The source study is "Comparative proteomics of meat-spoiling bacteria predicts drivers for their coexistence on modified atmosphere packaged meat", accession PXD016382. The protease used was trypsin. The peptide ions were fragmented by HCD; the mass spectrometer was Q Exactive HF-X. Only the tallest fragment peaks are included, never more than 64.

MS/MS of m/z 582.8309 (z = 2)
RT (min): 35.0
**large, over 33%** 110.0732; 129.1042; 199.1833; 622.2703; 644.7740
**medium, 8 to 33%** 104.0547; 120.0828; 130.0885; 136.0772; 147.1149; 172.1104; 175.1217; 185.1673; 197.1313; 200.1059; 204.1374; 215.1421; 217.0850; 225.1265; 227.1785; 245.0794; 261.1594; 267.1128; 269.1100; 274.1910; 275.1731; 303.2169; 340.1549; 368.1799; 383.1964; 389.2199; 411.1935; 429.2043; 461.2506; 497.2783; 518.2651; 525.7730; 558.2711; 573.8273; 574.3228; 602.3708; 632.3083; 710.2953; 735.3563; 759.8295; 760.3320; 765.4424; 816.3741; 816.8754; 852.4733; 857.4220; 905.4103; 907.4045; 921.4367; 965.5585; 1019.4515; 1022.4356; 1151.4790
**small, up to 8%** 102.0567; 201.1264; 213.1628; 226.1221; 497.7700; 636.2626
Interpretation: QALSYALDRK (0.90)
Modified residues: none | Calculated mass: 1163.6299 Da | Precursor mass error: +14.9 ppm | Intensity explained: 21% | Bonds covered: 6 of 9 | Measured neutral mass: 1163.647 Da
Fragment annotation: 147.11 is y1, 303.22 is y2, 602.37 is y5, 765.44 is y6, 852.47 is y7, 965.56 is y8, 200.11 is b2, 129.10 is y1-H2O, 130.09 is y1-NH3, 383.20 is b4-NH3, 172.11 is a2, 573.83 is precursor-H2O^2, 574.32 is precursor-NH3^2, 136.08 is Y immonium